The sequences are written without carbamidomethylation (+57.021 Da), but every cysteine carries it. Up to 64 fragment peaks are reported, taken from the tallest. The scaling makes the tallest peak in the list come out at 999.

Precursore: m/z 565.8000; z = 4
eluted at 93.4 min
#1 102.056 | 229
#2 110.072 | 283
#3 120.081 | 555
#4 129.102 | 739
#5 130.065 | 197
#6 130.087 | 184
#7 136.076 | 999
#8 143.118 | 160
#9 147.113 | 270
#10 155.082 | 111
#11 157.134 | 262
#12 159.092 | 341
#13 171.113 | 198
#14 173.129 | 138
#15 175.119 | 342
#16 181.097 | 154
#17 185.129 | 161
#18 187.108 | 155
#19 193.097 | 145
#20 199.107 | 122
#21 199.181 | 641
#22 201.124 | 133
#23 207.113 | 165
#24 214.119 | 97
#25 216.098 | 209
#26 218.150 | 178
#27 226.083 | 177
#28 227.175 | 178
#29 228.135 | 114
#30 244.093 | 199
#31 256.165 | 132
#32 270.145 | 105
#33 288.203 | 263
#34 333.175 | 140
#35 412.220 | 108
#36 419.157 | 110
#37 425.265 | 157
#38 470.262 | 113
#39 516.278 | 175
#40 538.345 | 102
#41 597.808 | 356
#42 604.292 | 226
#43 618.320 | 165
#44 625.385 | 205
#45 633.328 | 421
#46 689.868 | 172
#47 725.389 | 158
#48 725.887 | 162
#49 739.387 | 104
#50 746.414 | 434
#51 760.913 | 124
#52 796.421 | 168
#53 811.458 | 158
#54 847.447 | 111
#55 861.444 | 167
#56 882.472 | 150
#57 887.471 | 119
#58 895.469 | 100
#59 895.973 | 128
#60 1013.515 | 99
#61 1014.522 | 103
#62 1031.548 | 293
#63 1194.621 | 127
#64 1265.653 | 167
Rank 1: IIN(+0.98)EPTAAAIAYGLDKREGEK
Estimated confidence: possible
Other contenders: IINEPTAAAIAYGLDKREGEK with an M+1 precursor (possible)
From protein: Endoplasmic reticulum chaperone BiP (HSPA5, P11021); Precursor neutral mass: 2259.171 Da
Peak assignments (first sequence): {"immonium E": 102.056, "y(1)-H2O": 129.102, "y(1)-NH3": 130.087, "immonium Y": 136.076, "internal-GL-CO": 143.118, "y(1)": 147.113, "internal-AI-CO": 157.134, "internal-GL": 171.113, "internal-PT-H2O": 181.097, "internal-AI": 185.129, "internal-PT": 199.107, "a(2)": 199.181, "internal-AAA": 214.119, "b(2)": 227.175, "internal-AAI": 256.165, "internal-PTA": 270.145, "y(3)": 333.175, "internal-PTAAA": 412.220, "y(9)(2+)": 516.278, "y(10)(2+)": 597.808, "y(5)": 618.320, "y(11)(2+)": 633.328, "y(12)(2+)": 689.868, "y(13)(2+)": 725.389, "y(13)(2+) 13C": 725.887, "y(6)": 746.414, "y(14)(2+)": 760.913, "y(15)(2+)": 796.421, "y(7)": 861.444, "y(17)(2+)": 895.469, "y(17)(2+) 13C": 895.973, "y(9)-NH3": 1014.522, "y(9)": 1031.548, "y(10)": 1194.621, "y(11)": 1265.653}

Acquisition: The sample was taken from Homo sapiens. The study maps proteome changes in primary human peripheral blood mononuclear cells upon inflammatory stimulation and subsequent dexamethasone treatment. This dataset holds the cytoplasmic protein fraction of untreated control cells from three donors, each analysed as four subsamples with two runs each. Recorded for this sample: material: peripheral blood mononuclear cells; treatment: untreated control; extract: cytoplasmic proteins; method: LC-MS/MS, Q Exactive. The peptides result from digestion with trypsin. How were the ions fragmented? By HCD.